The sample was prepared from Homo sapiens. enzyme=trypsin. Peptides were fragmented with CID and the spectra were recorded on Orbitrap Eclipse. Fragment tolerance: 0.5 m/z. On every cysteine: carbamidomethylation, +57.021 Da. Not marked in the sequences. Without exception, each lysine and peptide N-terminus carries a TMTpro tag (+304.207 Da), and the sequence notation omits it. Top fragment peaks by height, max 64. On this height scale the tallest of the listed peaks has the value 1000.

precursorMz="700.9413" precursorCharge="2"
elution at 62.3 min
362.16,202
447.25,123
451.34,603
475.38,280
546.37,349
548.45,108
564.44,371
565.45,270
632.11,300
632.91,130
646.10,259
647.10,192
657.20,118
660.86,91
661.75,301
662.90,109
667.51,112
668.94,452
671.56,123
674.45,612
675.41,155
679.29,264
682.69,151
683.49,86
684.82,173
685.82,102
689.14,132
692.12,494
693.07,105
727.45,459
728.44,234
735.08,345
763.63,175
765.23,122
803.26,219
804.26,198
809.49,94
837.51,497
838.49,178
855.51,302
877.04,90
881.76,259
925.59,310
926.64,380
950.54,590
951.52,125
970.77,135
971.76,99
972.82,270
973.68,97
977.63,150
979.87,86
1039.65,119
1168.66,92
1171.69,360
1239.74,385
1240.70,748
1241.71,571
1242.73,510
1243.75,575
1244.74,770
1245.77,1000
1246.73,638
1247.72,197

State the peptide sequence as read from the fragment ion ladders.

The precursor is at m/z 700.9413, its charge is 2+, and its neutral mass is 1399.868 Da.

Reading the y ions from the C-terminus, with water plus a proton (19.018) as the start:
y1 451.34: +432.32 = K(+304.21)
y2 564.44: +113.10 = L/I
y3 727.45: +163.01 = Y
y4 855.51: +128.06 = Q
y5 926.64: +71.13 = A
y6 1039.65: +113.01 = L/I
From the last y ion up to MH+: 361.23 = G with the terminal +304.21

b series, read from the N-terminus, beginning at a proton (1.007):
b1 362.16: +361.15 = G with the terminal +304.21
b2 475.38: +113.22 = L/I
b3 546.37: +70.99 = A
b4 674.45: +128.08 = Q
b5 837.51: +163.06 = Y
b6 950.54: +113.03 = L/I
Gap between the last b ion and the whole peptide (MH+, less water): 432.32 = K(+304.21)

Sequence matched: GLAQYLK (theoretical mass 1399.868 Da). The mass differences alone cannot distinguish L from I.

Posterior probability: 99%
Identified fragments:
| m/z | ion |
|---|---|
| 451.34 | y1 |
| 564.44 | y2 |
| 727.45 | y3 |
| 855.51 | y4 |
| 926.64 | y5 |
| 1039.65 | y6 |
| 362.16 | b1 |
| 475.38 | b2 |
| 546.37 | b3 |
| 674.45 | b4 |
| 837.51 | b5 |
| 950.54 | b6 |
| 447.25 | a2 |
| 809.49 | a5 |
| 692.12 | p-H2O^2 |
| 675.41 | b4 iso1 |
| 728.44 | y3 iso1 |
| 951.52 | b6 iso1 |